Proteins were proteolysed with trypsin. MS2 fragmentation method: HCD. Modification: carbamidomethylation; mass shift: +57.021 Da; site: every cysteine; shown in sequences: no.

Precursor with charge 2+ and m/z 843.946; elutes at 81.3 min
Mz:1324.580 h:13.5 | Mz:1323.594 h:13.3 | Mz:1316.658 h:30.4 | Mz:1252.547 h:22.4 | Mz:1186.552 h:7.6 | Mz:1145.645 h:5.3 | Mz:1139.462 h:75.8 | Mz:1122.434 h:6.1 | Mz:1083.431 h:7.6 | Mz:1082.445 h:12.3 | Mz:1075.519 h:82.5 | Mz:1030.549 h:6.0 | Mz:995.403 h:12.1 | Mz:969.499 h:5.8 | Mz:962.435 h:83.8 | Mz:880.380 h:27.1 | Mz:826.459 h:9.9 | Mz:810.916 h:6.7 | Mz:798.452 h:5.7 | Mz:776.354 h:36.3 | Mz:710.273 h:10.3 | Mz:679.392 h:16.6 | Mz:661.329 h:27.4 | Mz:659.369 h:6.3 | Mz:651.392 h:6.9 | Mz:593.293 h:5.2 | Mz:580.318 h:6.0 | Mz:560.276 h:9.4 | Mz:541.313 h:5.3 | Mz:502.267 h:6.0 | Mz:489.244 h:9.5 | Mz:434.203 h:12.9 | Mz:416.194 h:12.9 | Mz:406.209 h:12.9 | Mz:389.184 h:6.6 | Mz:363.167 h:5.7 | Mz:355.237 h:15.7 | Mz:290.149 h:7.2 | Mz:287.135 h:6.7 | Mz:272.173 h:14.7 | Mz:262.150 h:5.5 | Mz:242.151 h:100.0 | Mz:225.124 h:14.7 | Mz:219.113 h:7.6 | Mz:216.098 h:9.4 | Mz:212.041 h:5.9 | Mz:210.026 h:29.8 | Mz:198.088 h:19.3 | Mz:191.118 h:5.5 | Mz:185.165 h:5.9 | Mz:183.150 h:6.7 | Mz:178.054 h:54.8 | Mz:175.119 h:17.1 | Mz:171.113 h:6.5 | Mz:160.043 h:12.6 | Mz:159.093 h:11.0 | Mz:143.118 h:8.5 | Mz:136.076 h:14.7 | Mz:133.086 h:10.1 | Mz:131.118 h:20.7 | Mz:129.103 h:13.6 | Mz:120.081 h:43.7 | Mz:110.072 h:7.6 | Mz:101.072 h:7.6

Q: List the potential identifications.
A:
#1 TIRLQLWDTAGQER (very strong, 99%)

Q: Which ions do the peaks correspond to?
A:
175.119: y1 +R
489.244: y4 +GQE
560.276: y5 +A
661.329: y6 +T
776.354: y7 +D
962.435: y8 +W
1075.519: y9 +L
1316.658: y11 +LQ
287.135: y2-NH3
1186.552: y10-NH3
593.293: y10-H2O++
355.237: LQL internal
541.313: LQLW internal
101.072: immonium Q
159.093: immonium W
Likely also present: GSAFAIGSDGLCCQSR/2 at m/z 843.37, with b3 216.098, y2 262.150, b4 363.167, b5 434.203, y5 710.273, y7 880.380, y8 995.403, y10 1139.462, y11 1252.547